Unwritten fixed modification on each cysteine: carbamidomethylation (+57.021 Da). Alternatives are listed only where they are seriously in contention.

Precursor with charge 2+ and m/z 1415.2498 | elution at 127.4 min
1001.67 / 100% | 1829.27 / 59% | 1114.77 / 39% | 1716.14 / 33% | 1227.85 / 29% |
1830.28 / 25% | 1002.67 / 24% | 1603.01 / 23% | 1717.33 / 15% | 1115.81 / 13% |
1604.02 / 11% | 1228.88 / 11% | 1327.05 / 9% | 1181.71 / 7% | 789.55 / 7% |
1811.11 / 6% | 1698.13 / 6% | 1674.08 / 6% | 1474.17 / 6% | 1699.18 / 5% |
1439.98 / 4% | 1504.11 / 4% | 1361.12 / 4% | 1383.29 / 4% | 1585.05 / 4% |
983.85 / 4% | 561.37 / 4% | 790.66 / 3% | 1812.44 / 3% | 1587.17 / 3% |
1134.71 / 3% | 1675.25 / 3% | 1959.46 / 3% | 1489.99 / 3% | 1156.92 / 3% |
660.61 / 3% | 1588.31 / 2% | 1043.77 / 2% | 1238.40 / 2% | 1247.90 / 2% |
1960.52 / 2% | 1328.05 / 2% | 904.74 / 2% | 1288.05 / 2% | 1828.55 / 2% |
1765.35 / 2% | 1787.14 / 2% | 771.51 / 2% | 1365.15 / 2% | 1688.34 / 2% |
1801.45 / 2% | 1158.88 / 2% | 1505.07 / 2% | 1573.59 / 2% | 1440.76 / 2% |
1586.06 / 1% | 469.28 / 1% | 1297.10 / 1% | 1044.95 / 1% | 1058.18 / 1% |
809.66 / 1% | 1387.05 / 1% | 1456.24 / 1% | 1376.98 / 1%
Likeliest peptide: ILELPYASGDLSMLVLLPDEVSGLER
Probability: 90%
Formula: C127H209N29O41S | Monoisotopic mass: 2828.4881 Da | Cleavages seen: 9 of 25 | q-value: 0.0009 | Precursor neutral mass: 2828.485 Da | Stretches of unproven order: I1-M13, S22-R26
Explained peaks:
1001.67 / 100% <y9> | 1829.27 / 59% <b17> | 1114.77 / 39% <y10> | 1716.14 / 33% <b16> | 1227.85 / 29% <y11> |
1830.28 / 25% <b17 iso1> | 1002.67 / 24% <y9 iso1> | 1603.01 / 23% <b15> | 1717.33 / 15% <b16 iso1> | 1115.81 / 13% <y10 iso1> |
1604.02 / 11% <b15 iso1> | 1228.88 / 11% <y11 iso1> | 1327.05 / 9% <y12> | 1181.71 / 7% <none> | 789.55 / 7% <y7> |
1811.11 / 6% <b17-18> | 1698.13 / 6% <b16-18> | 1674.08 / 6% <none> | 1474.17 / 6% <none> | 1699.18 / 5% <b16-18 iso1> |
1439.98 / 4% <y13> | 1504.11 / 4% <b14> | 1361.12 / 4% <none> | 1383.29 / 4% <none> | 1585.05 / 4% <b15-18> |
983.85 / 4% <none> | 561.37 / 4% <y5> | 790.66 / 3% <y7 iso1> | 1812.44 / 3% <none> | 1587.17 / 3% <none> |
1134.71 / 3% <none> | 1675.25 / 3% <none> | 1959.46 / 3% <none> | 1489.99 / 3% <none> | 1156.92 / 3% <none> |
660.61 / 3% <y6> | 1588.31 / 2% <none> | 1043.77 / 2% <none> | 1238.40 / 2% <none> | 1247.90 / 2% <none> |
1960.52 / 2% <none> | 1328.05 / 2% <y12 iso1> | 904.74 / 2% <y8> | 1288.05 / 2% <none> | 1828.55 / 2% <none> |
1765.35 / 2% <none> | 1787.14 / 2% <none> | 771.51 / 2% <none> | 1365.15 / 2% <none> | 1688.34 / 2% <none> |
1801.45 / 2% <none> | 1158.88 / 2% <none> | 1505.07 / 2% <b14 iso1> | 1573.59 / 2% <none> | 1440.76 / 2% <none> |
1586.06 / 1% <b15-18 iso1> | 469.28 / 1% <none> | 1297.10 / 1% <none> | 1044.95 / 1% <none> | 1058.18 / 1% <none> |
809.66 / 1% <none> | 1387.05 / 1% <none> | 1456.24 / 1% <none> | 1376.98 / 1% <none>

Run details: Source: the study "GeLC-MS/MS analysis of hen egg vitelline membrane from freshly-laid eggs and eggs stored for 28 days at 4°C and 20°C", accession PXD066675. The analysed material came from Gallus gallus. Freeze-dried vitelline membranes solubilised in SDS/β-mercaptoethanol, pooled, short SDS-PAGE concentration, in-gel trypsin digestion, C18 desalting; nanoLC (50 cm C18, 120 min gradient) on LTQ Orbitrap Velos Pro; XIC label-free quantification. Recorded for this sample: strain: Lohmann Tradition laying hens; material: egg vitelline membrane; time: 0 days (freshly laid); treatment: none (freshly laid). Digestion was done with trypsin. MS/MS acquired on LTQ Orbitrap Velos. MS2 resolution: low (0.5 m/z tolerance).